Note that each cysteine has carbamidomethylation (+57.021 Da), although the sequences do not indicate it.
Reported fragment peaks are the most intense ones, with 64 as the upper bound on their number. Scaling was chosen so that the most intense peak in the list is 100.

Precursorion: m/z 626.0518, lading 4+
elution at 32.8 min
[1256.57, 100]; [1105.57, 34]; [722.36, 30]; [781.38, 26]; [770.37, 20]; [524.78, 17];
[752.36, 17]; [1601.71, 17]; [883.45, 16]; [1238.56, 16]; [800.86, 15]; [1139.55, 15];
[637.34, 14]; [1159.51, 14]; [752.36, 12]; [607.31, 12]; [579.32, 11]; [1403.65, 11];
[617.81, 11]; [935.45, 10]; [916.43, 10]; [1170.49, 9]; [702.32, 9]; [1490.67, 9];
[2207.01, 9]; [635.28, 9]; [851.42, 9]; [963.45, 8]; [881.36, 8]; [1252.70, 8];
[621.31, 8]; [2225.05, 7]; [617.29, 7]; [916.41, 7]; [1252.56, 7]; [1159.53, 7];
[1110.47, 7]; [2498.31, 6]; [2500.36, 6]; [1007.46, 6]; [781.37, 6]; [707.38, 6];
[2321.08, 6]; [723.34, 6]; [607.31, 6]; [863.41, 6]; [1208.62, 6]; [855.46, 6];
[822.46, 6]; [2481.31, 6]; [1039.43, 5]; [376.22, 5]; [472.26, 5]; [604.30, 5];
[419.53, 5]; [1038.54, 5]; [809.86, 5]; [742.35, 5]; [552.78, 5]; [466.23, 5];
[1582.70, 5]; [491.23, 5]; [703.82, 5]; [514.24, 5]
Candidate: YIDKSYIQSFPN(+0.98)QGHTMNASAK
Est. probability: 0.60
Competing matches: YIDKSYIQSFPNQ(+0.98)GHTMNASAK, 0.35
Source protein: Alpha/beta hydrolase (D1632_03905, A0A3M7LG72)
Residues: 281-302
Organism: Chryseobacterium nematophagum
Precursor neutral mass: 2500.178 Da
Annotation, assuming the first:
  376.22 y4
  621.31 y6
  722.36 y7
  916.43 y9
  1159.51 y11
  1256.57 y12
  419.53 y12+++
  1403.65 y13
  702.32 y13++
  1490.67 y14
  809.86 y15++
  2225.05 y20
  742.35 y20+++
  607.31 b5
  770.37 b6
  883.45 b7
  472.26 y5-H2O
  514.24 y10-NH3++
  1238.56 y12-H2O
  1601.71 y15-NH3
  800.86 y15-H2O++
  2207.01 y20-H2O
  2321.08 y21-NH3
  752.36 b6-H2O
  579.32 a5
  855.46 a7

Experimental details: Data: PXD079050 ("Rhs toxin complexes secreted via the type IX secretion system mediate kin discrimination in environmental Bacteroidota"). The biological material was derived from Chryseobacterium nematophagum. Recorded for this sample: material: culture supernatant (secreted proteins); genotype: wild type; time: overnight culture; extract: TCA precipitation. The sample was digested using trypsin. Measured on timsTOF HT.